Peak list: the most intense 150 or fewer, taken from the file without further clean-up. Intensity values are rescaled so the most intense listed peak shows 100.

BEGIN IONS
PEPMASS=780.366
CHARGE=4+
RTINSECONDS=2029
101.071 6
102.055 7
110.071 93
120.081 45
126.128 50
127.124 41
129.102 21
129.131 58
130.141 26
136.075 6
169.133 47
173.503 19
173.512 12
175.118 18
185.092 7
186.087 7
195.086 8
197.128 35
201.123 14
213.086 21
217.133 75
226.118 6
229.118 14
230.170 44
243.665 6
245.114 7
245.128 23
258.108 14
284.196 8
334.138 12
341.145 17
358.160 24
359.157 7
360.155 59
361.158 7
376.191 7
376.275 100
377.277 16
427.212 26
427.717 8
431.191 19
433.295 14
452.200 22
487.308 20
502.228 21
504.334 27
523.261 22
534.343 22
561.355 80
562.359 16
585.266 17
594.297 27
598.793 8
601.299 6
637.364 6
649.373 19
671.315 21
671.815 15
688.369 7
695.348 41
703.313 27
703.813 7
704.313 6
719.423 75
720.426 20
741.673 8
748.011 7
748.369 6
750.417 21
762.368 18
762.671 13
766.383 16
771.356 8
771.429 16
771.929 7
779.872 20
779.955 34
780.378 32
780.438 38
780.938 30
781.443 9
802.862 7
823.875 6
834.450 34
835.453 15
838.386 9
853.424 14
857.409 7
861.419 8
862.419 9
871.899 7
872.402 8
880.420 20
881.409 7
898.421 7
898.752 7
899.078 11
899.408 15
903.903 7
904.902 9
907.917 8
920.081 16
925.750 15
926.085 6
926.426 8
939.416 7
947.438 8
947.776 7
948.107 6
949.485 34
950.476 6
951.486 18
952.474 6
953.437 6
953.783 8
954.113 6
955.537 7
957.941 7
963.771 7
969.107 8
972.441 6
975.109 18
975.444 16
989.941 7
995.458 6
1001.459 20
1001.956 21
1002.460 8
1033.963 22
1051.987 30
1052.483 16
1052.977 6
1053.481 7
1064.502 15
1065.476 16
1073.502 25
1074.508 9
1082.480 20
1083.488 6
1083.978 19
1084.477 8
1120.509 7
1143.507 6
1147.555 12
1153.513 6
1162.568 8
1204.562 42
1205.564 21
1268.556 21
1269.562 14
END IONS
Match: VPFDAATLHTSTAMAAQHGM(ox)DDDGTGQK(tmt), probability 0.95
Molecular formula: C127[13C]4H205N36[15N]O47S2
Cleavages seen: 18 of 27
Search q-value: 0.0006
Protein match: Gelsolin (GSN, P06396)
Position in protein: 420-447
Organism: Homo sapiens
Neutral mass: 3117.435 Da
Residues whose order the peaks leave open: V1-P2, D4-A6, T7-H9, T10-S11, A16-Q17, G19-M20, G24-T25
Ions assigned: 101.07 = imm(Q), 110.07 = imm(H), 120.08 = imm(F), 126.13 = reporter ion, 127.12 = reporter ion, 129.13 = reporter ion, 130.14 = reporter ion, 169.13 = a2, 197.13 = b2, 230.17 = intact tag, 258.11 = internal DAA, 334.14 = internal FDA, 359.16 = internal DAAT, 360.16 = internal PFD, 361.16 = internal PFD isotope, 376.28 = y1, 377.28 = y1 isotope, 431.19 = internal PFDA, 487.31 = y2-NH3, 502.23 = internal PFDAA, 504.33 = y2, 561.36 = y3, 562.36 = y3 isotope, 601.30 = b6, 671.32 = y11-CH4SO^2+, 671.82 = y11-CH4SO^2+ isotope, 703.31 = y11^2+, 703.81 = y11^2+ isotope, 704.31 = y11^2+ 2nd isotope, 719.42 = y5, 720.43 = y5 isotope, 802.86 = y13^2+, 834.45 = y6, 835.45 = y6 isotope, 838.39 = y14^2+, 857.41 = b17^2+, 871.90 = y15-CH4SO^2+, 872.40 = y15-CH4SO^2+ isotope, 903.90 = y15^2+, 925.75 = y25^3+, 926.09 = y25^3+ isotope, 926.43 = y25^3+ 2nd isotope, 939.42 = y16^2+, 949.49 = y7, 957.94 = y17-CH4SO^2+, 989.94 = y17^2+, 1051.99 = y19-CH4SO^2+, 1052.48 = y19-CH4SO^2+ isotope, 1052.98 = y19-CH4SO^2+ 2nd isotope, 1053.48 = y19-CH4SO^2+ 3rd isotope, 1064.50 = y8, 1083.98 = y19^2+, 1084.48 = y19^2+ isotope, 1143.51 = y20-H2O^2+, 1204.56 = y10-CH4SO, 1205.56 = y10-CH4SO isotope, 1268.56 = y10, 1269.56 = y10 isotope

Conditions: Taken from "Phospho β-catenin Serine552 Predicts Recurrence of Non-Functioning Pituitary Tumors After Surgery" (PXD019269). The sample was prepared from Homo sapiens. Phosphoproteomic comparison of non-functioning pituitary neuroendocrine tumours grouped as non-invasive/non-recurrent, invasive and recurrent, aiming to find phosphorylation markers of recurrence after surgery. Tumour lysates were pooled per subgroup, TMT 4-plex labelled, combined, fractionated into 12 fractions and each fraction run in duplicate. The sample was digested using trypsin. Tandem mass spectra were obtained on LTQ Orbitrap by means of HCD fragmentation.